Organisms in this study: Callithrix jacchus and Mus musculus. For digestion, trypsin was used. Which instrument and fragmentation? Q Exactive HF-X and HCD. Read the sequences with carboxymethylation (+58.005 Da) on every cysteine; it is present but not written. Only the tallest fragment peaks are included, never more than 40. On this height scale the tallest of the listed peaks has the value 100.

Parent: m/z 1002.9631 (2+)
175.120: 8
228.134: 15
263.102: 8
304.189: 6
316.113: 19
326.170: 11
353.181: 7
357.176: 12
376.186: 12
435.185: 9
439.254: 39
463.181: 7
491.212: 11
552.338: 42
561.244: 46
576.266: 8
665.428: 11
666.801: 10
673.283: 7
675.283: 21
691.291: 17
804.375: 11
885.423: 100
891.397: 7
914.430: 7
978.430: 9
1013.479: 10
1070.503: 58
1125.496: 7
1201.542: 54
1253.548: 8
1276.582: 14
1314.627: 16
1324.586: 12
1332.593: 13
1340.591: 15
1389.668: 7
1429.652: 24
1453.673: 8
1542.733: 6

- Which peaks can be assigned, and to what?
  175.120 -> y1+ | 561.244 -> y4+ | 675.283 -> y5+ | 885.423 -> y7+ | 1013.479 -> y8+ | 1070.503 -> y9+ | 1201.542 -> y10+ | 1314.627 -> y11+ | 1429.652 -> y12+ | 1542.733 -> y13+ | 316.113 -> b3+ | 463.181 -> b4+ | 576.266 -> b5+ | 691.291 -> b6+ | 804.375 -> b7+ | 673.283 -> b6-H2O+ | 435.185 -> a4+ | 228.134 -> internal IN | 263.102 -> internal DF | 376.186 -> internal DFL | 491.212 -> internal DFLD

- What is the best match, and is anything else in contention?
  AEDFLDIMGQPINPQCR
Est. probability: 0.99

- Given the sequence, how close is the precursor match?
  Calculation gives m/z 1002.9613, hence an error of +1.8 ppm.